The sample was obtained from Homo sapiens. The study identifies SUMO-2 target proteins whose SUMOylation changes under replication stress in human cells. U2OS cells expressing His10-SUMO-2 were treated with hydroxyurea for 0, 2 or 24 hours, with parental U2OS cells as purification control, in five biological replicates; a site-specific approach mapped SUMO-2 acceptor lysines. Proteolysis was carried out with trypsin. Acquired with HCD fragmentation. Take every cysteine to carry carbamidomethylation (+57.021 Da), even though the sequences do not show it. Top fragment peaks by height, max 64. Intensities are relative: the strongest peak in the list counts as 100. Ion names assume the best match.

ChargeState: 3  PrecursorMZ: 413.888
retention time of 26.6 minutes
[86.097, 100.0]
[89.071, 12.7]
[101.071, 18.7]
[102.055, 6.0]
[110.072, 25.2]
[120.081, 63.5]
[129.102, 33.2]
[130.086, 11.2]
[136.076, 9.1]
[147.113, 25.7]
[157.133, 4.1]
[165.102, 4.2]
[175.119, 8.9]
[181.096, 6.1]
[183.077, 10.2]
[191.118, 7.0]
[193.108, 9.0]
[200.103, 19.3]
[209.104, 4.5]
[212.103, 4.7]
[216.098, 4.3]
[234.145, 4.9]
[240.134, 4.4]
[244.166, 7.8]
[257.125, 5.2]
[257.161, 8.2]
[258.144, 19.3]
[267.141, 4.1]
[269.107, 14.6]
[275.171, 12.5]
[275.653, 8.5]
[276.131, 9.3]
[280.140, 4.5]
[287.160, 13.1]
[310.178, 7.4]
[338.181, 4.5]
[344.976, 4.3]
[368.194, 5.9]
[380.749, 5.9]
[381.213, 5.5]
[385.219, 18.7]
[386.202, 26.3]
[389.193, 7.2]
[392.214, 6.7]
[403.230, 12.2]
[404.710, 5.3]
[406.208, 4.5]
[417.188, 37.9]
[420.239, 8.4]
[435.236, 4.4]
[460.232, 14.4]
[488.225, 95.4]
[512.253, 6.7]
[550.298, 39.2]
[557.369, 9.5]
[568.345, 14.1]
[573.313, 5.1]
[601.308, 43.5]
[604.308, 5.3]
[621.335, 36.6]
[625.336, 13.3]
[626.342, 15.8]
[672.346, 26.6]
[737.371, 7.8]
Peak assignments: 147.113 [y1 +K]; 275.171 [y2 +Q]; 403.230 [y3 +Q]; 550.298 [y4 +F]; 275.653 [y4++]; 621.335 [y5 +A]; 129.102 [y1-H2O]; 130.086 [y1-NH3]; 257.161 [y2-H2O]; 258.144 [y2-NH3]; 385.219 [y3-H2O]; 386.202 [y3-NH3]; 267.141 [y4-NH3++]; 604.308 [y5-NH3]; 417.188 [b4-H2O]; 488.225 [b5-H2O]; 601.308 [b6-H2O]; 672.346 [b7-H2O]; 102.055 [a1]; 209.104 [internal AH]; 257.125 [internal QQ]; 280.140 [internal AHA]; 86.097 [L/I immonium]; 101.071 [Q immonium]; 110.072 [H immonium]; 120.081 [F immonium]
Match: EPAHALAFQQK [0.99]
Modified residues: none
Matched intensity: 69%
Source protein: RNA-binding protein 33 (RBM33, Q96EV2)
Location: 1142-1152
Taxon: Homo sapiens
Order not fixed by the main ion series: E1-L6